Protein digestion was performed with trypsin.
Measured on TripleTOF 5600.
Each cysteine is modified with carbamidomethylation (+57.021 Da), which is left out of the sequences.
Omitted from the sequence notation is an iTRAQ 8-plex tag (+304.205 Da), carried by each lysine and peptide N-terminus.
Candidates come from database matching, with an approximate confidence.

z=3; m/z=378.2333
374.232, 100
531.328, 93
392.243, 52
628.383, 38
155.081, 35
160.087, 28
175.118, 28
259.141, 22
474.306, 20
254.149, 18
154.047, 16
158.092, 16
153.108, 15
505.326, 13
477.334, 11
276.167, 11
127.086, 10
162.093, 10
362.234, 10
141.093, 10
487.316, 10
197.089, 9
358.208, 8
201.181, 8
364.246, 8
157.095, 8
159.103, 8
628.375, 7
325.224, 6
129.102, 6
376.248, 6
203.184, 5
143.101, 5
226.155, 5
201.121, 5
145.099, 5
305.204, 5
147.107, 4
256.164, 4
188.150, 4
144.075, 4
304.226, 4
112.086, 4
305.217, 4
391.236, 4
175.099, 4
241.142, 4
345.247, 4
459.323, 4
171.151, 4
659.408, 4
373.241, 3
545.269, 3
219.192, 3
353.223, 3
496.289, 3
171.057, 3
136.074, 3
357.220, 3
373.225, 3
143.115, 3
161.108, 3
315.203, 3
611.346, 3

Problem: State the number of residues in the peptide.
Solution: Peptide length = 8 residues.

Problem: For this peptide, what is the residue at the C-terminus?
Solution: Arginine, i.e. R.

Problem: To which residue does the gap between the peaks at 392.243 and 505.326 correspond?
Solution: Here the gap is 113.083, a match for leucine or isoleucine (L/I) with its residue mass of 113.084.

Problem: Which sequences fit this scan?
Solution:
1. SLPGVVTR (0.90)

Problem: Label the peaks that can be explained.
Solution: 531.328 [y5], 392.243 [b1], 155.081 [internal PG], 175.118 [y1], 259.141 [y2-NH3], 474.306 [y4], 254.149 [internal PGV], 158.092 [y1-NH3], 505.326 [b2], 477.334 [a2], 276.167 [y2], 127.086 [internal PG-CO], 362.234 [y7-H2O++], 487.316 [b2-H2O], 358.208 [y3-NH3], 364.246 [a1], 157.095 [internal GV], 628.375 [y6], 129.102 [internal GV-CO], 201.121 [internal VT], 256.164 [internal GVV], 112.086 [imm R-NH3], 659.408 [b4], 357.220 [y3-H2O], 611.346 [y6-NH3]